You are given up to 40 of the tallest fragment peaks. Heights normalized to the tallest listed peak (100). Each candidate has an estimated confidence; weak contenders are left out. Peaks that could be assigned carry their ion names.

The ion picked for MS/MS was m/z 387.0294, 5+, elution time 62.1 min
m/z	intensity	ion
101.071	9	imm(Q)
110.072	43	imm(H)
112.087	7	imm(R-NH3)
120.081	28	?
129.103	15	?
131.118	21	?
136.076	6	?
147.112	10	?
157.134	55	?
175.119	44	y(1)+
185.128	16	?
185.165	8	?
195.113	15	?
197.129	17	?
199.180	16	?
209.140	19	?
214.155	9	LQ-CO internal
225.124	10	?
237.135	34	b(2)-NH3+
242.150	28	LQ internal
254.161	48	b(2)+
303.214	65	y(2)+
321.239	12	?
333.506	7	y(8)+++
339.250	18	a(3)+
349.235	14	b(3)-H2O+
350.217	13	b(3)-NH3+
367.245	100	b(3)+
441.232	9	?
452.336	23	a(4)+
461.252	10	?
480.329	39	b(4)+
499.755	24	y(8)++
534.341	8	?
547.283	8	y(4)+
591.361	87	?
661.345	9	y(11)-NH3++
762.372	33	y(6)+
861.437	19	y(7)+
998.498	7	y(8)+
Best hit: RPLILQLVHVSQEDKR, probability 99%
Chemical formula: C85H147N27O24 | Precursor error: -0.3 ppm | Explained intensity: 62% | Protein's organism: Homo sapiens

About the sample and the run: The sample comes from Homo sapiens. The peptides come from proteins digested with trypsin. The experiment used HCD for fragmentation.